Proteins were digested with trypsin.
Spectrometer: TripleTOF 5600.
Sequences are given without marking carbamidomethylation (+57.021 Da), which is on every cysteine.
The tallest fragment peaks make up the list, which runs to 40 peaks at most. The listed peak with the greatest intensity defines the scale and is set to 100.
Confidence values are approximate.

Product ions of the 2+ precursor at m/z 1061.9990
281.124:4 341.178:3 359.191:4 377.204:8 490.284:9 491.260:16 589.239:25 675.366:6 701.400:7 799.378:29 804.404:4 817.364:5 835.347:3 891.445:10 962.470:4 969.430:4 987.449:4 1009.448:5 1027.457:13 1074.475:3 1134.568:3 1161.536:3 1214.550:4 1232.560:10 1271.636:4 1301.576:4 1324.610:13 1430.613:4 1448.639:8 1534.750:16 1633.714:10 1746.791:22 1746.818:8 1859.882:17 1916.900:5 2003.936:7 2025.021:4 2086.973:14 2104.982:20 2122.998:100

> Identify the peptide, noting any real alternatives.
1) GPGS(ph)PLPISTSSASEGQLLGST: 0.99

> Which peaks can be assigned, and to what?
377.204 -> y4, 490.284 -> y5, 675.366 -> y7, 804.404 -> y8, 891.445 -> y9, 962.470 -> y10, 1324.610 -> y14, 1534.750 -> y16, 589.239 -> b6, 799.378 -> b8, 987.449 -> b10, 1074.475 -> b11, 1161.536 -> b12, 1232.560 -> b13, 1448.639 -> b15, 1633.714 -> b17, 1746.791 -> b18, 1859.882 -> b19, 1916.900 -> b20, 2003.936 -> b21, 359.191 -> y4-H2O, 281.124 -> b4-H3PO4, 491.260 -> b6-H3PO4, 701.400 -> b8-H3PO4, 969.430 -> b10-H2O, 1134.568 -> b13-H3PO4, 1214.550 -> b13-H2O, 1301.576 -> b14-H2O, 1430.613 -> b15-H2O, 2122.998 -> prec

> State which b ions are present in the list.
b6, b8, b10, b11, b12, b13, b15, b17, b18, b19, b20 and b21.